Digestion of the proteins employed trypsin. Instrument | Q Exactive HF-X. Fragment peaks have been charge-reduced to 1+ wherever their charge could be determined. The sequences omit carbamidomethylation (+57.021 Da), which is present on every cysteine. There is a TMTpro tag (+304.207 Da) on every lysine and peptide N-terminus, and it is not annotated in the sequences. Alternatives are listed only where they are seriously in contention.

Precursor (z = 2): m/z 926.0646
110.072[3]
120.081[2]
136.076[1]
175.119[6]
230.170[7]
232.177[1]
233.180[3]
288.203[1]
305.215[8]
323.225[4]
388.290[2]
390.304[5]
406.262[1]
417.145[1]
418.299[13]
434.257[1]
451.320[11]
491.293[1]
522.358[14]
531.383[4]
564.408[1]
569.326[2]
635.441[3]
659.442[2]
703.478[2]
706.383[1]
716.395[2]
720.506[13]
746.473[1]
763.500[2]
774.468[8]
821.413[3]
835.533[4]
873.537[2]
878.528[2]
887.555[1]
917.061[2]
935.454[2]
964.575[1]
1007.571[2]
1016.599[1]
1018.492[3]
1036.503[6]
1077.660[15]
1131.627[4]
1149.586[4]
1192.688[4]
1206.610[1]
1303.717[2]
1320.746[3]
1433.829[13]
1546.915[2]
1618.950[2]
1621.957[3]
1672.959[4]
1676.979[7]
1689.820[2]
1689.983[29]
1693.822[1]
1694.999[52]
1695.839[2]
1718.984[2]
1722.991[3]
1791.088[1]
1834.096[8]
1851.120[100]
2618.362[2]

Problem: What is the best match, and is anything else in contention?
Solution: ILQDLEDKIR 0.99

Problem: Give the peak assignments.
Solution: 175.119: y(1)+ | 288.203: y(2)+ | 305.215: intact tag | 390.304: a(1)+ | 418.299: b(1)+ | 531.383: b(2)+ | 659.442: b(3)+ | 703.478: y(3)-NH3+ | 720.506: y(3)+ | 746.473: a(4)+ | 774.468: b(4)+ | 835.533: y(4)+ | 887.555: b(5)+ | 917.061: precursor-H2O++ | 964.575: y(5)+ | 1016.599: b(6)+ | 1077.660: y(6)+ | 1131.627: b(7)+ | 1192.688: y(7)+ | 1303.717: y(8)-NH3+ | 1320.746: y(8)+ | 1433.829: y(9)+ | 1851.120: precursor+